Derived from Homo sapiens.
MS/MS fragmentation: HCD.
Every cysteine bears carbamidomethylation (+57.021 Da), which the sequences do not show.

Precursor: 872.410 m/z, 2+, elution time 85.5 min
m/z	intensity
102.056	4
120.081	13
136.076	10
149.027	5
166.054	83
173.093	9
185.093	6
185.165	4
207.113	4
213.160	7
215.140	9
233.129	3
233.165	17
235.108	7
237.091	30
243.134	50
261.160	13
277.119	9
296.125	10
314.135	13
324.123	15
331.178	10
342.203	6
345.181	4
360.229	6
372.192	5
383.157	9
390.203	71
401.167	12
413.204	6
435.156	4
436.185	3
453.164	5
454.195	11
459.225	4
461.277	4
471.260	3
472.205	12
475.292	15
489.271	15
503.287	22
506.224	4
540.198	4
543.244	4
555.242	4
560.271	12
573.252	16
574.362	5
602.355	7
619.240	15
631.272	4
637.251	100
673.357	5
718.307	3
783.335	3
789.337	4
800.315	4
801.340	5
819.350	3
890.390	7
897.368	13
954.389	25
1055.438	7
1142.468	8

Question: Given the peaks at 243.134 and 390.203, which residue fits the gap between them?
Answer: The step is 147.069; phenylalanine (F) has residue mass 147.068 and matches it.

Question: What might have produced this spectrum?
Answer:
1. LEFIVSTGPYPSESAM(ox) - 0.99

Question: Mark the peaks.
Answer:
imm. E 102.056
imm. F 120.081
imm. Y 136.076
y1 166.054
y2-CH4SO 173.093
internal-PS 185.093
internal-IV-CO 185.165
internal-IV 213.160
a2 215.140
internal-FI-CO 233.165
y2 237.091
b2 243.134
internal-FI 261.160
internal-EF 277.119
internal-PSE-H2O 296.125
internal-PSE 314.135
y3 324.123
internal-FIV 360.229
b3-H2O 372.192
b3 390.203
internal-PSES 401.167
y4-H2O 435.156
y4 453.164
internal-PSESA 472.205
a4 475.292
internal-EFIV 489.271
b4 503.287
y5 540.198
y6-CH4SO 573.252
a5 574.362
b5 602.355
y6-H2O 619.240
y6 637.251
y7 800.315
y9-CH4SO 890.390
y8 897.368
y9 954.389
y10 1055.438
y11 1142.468

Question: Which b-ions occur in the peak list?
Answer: b2, b3, b4 and b5.